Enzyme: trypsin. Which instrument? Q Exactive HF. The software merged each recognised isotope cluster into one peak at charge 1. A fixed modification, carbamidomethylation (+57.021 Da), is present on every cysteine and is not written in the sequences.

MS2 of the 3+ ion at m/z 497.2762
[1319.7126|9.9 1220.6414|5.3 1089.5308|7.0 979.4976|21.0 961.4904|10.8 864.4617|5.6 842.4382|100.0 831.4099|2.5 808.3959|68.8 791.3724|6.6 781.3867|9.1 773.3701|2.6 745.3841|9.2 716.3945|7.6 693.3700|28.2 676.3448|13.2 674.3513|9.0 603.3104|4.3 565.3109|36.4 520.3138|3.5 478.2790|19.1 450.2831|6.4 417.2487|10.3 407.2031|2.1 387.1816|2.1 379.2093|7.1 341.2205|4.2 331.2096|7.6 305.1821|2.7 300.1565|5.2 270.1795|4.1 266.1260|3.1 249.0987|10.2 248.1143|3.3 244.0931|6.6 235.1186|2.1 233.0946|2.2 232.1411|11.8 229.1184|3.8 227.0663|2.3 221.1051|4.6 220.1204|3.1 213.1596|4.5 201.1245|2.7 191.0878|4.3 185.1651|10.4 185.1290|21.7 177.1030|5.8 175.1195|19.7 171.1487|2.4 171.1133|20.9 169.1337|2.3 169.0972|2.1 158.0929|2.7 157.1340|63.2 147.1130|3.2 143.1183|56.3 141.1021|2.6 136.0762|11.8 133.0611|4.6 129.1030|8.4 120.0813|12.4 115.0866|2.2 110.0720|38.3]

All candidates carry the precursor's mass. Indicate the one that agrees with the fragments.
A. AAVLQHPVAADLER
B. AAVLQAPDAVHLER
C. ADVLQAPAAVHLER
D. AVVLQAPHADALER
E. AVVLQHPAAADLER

E
The number of matched b and y ions is 4 for A, 2 for B, 2 for C, 9 for D and 11 for E.

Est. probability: 99%
Peak identities: imm H 110.07, int. PA-CO 141.10, a2 143.12, y1-NH3 158.09, int. PA 169.10, b2 171.11, y1 175.12, int. VL-CO 185.17, int. DL-CO 201.12, int. VL 213.16, int. DL 229.12, int. HP 235.12, int. QH 266.13, b3 270.18, int. ADL 300.16, int. VLQ 341.22, int. LQH 379.21, y3 417.25, int. VLQH 478.28, y5 603.31, y6 674.35, y7 745.38, y8 842.44, y9-H2O 961.49, y9 979.50, y11 1220.64, y12 1319.71